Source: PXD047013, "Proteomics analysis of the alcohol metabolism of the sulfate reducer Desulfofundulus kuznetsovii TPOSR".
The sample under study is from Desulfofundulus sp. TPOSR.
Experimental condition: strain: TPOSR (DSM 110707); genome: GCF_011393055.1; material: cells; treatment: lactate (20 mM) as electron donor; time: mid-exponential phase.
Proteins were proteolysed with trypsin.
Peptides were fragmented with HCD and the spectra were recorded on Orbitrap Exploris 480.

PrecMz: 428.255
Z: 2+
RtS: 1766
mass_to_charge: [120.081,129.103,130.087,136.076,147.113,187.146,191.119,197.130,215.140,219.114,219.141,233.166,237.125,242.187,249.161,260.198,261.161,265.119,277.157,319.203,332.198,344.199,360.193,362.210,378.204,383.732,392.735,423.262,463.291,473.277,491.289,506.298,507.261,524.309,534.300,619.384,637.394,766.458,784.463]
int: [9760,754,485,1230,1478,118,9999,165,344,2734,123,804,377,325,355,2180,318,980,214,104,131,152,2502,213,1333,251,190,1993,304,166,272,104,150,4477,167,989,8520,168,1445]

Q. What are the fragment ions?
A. y1 +K at 147.113, y2 +L at 260.198, y3 +Y at 423.262, y4 +T at 524.309, y5 +L at 637.394, y5++ at 319.203, y6 +F at 784.463, y6++ at 392.735, b2 +AF at 219.114, b3 +L at 332.198, y1-H2O at 129.103, y1-NH3 at 130.087, y2-H2O at 242.187, y4-H2O at 506.298, y5-H2O at 619.384, y6-H2O at 766.458, y6-H2O++ at 383.732, a2 at 191.119, int. LT-CO at 187.146, int. LT-H2O at 197.130, int. LT at 215.140, int. FL-CO at 233.166, int. TY-CO at 237.125, int. YL-CO at 249.161, int. FL at 261.161, int. TY at 265.119, int. YL at 277.157, int. FLT-H2O at 344.199, int. LTY-H2O at 360.193, int. FLT at 362.210, int. LTY at 378.204, int. LTYL at 491.289, imm F at 120.081, imm Y at 136.076

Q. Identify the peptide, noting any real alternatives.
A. AFLTYLK
Reliability: 99%

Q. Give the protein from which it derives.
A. Flavorubredoxin (SAMN02745219_01640, A0A1M6G5M6, Desulfofundulus thermosubterraneus), residues 318 to 324.

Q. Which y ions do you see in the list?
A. y1, y2, y3, y4, y5 and y6.